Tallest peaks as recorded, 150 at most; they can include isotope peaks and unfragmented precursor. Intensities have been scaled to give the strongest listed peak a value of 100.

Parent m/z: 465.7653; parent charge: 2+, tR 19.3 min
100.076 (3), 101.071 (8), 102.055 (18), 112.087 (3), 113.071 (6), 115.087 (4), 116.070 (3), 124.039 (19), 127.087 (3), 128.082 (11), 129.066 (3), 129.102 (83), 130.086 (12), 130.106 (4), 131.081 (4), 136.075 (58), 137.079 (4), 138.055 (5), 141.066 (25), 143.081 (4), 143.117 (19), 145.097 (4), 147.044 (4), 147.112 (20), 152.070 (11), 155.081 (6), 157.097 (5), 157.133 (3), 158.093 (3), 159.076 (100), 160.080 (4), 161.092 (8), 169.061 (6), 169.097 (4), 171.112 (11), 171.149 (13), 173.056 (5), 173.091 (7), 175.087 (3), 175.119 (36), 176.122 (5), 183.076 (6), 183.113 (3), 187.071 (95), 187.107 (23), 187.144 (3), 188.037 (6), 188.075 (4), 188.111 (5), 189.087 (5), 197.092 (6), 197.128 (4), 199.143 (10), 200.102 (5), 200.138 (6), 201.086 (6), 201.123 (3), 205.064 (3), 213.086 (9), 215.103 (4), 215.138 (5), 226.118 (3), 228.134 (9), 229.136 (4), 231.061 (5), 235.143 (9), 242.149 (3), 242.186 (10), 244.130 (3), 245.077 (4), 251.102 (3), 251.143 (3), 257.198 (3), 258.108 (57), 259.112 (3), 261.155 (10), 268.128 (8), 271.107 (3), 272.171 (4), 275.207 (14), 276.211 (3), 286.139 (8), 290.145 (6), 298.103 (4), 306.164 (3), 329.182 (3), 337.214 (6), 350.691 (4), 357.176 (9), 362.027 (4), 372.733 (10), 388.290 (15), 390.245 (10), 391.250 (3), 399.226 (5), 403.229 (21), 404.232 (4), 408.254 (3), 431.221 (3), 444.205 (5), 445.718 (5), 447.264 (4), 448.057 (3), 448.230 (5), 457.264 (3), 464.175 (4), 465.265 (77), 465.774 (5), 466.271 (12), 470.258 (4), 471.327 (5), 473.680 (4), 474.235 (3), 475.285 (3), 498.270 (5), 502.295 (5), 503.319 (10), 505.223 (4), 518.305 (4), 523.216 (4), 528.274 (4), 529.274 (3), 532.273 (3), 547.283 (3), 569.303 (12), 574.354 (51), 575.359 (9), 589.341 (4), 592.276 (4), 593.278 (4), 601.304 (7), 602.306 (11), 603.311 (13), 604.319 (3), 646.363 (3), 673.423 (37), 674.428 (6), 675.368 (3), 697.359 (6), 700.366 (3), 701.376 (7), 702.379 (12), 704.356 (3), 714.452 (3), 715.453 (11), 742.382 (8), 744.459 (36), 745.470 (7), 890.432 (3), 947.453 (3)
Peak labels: y1 +K at 147.11; y2 +K at 275.21; y3 +L at 388.29; y4 +D at 503.32; y5 +A at 574.35; y6 +V at 673.42; y6++ at 337.21; y7 +A at 744.46; y7++ at 372.73; y8++ +A at 408.25; b2 +DA at 187.07; b3 +A at 258.11; b4 +V at 357.18; y1-H2O at 129.10; y1-NH3 at 130.09; y2-H2O at 257.20; b2-H2O at 169.06; a2 at 159.08; a4 at 329.18; internal AAV at 242.15; internal VAD at 286.14; internal VADL at 399.23; y1-H2O iso1 at 130.11; a2 iso1 at 160.08; b3 iso1 at 259.11; y2 iso1 at 276.21; y5 iso1 at 575.36; y6 iso1 at 674.43
Best hit: DAAVADLKK
Confidence: 0.99
Other possibilities: n/a
Formula: C40H71N11O14
Precursor error: -2.3 ppm
Explained intensity: 41%
Backbone bonds with an ion: 8 of 8
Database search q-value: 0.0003
Protein match: HpcH/HpaI aldolase/citrate lyase domain-containing protein (AXG93_3017s1370, A0A176WJJ7)
Taxon: Marchantia polymorpha
Precursor neutral mass: 929.516 Da

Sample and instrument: The sample originates from Marchantia polymorpha. Recorded for this sample: run type: fraction series; material: thallus with rhizoids; pooled conditions: Tak-1, Tak-2, Mpfer-1, Mpmri-1; extract: strong cation exchange fractionation; fraction: SCX fraction 5. Proteolysis was carried out with trypsin. Spectra from Q Exactive Plus, fragmentation method HCD.